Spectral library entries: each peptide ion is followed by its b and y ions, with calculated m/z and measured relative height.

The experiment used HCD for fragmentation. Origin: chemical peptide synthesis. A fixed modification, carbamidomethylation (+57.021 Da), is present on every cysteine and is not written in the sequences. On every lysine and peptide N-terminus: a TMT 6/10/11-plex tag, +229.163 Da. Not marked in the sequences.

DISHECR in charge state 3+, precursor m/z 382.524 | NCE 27
175.119|260 (y1),301.129|659 (y4²⁺),335.150|480 (y2),341.690|240 (b4²⁺),
344.645|170 (y5²⁺),345.197|549 (b1),401.187|190 (y6²⁺),406.211|180 (b5²⁺),
458.281|500 (b2),464.192|999 (y3),545.313|799 (b3),601.251|300 (y4),
688.283|70 (y5)

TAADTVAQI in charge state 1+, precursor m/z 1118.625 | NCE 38
331.218|230 (b1),402.255|320 (b2),473.292|190 (b3),588.319|999 (b4),
689.367|589 (b5),788.435|310 (b6),859.472|190 (b7),987.531|40 (b8)

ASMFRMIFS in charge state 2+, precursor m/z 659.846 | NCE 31
253.118|260 (y2),301.207|290 (b1),388.239|80 (b2),411.728|500 (b5²⁺),
477.249|200 (b6²⁺),519.280|200 (b3),533.791|330 (b7²⁺),607.325|999 (b8²⁺),
666.348|80 (b4),931.453|80 (y7),1018.485|270 (y8)

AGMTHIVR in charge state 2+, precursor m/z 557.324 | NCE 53
175.119|699 (y1),274.187|150 (y2),301.207|280 (b1),358.229|509 (b2),
364.192|60 (b5²⁺),387.271|60 (y3),489.269|999 (b3),524.330|70 (y4),
590.317|749 (b4),727.376|50 (b5)